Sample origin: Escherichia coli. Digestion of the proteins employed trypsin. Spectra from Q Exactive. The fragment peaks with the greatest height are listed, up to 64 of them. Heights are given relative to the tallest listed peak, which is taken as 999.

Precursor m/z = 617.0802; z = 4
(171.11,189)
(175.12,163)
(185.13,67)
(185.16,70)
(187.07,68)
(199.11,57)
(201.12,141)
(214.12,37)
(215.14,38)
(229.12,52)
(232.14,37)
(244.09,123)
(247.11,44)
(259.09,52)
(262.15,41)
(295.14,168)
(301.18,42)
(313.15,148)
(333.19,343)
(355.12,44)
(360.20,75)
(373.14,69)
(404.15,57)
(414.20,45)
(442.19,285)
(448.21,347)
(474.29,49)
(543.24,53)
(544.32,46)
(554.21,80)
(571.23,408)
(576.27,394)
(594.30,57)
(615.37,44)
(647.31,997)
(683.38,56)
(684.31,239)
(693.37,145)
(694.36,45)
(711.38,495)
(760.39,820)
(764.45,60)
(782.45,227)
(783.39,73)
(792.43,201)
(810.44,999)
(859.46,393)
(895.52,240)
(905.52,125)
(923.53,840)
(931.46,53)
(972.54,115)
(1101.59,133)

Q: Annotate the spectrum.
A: 175.12 (y(1)+ +R) | 262.15 (y(2)+ +S) | 333.19 (y(3)+ +A) | 448.21 (y(4)+ +D) | 576.27 (y(5)+ +Q) | 647.31 (y(6)+ +A) | 760.39 (y(7)+ +I) | 859.46 (y(8)+ +V) | 972.54 (y(9)+ +L) | 1101.59 (y(10)+ +E) | 187.07 (b(2)+ +EG) | 711.38 (b(7)+) | 810.44 (b(8)+ +V) | 923.53 (b(9)+ +I) | 594.30 (b(6)-H2O+) | 693.37 (b(7)-H2O+) | 792.43 (b(8)-H2O+) | 905.52 (b(9)-H2O+) | 683.38 (a(7)+) | 782.45 (a(8)+) | 171.11 (int AV) | 185.13 (int IA) | 199.11 (int PT) | 244.09 (int NE) | 259.09 (int EE) | 295.14 (int PTN-H2O) | 313.15 (int PTN) | 355.12 (int NEE-H2O) | 373.14 (int NEE) | 442.19 (int PTNE) | 571.23 (int PTNEE)

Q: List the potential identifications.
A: EGTRPAVVIPTNEELVIAQDASR [near certain, 99%]

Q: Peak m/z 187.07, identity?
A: What appears at m/z 187.07 is b(2)+, namely the first 2 residues (EG), charge 1+.

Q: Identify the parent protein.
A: Acetate kinase (ackA, P0A6A5), residues 375 to 397.

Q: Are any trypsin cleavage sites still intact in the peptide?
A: No missed cleavages.

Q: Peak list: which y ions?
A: y1, y2, y3, y4, y5, y6, y7, y8, y9 and y10.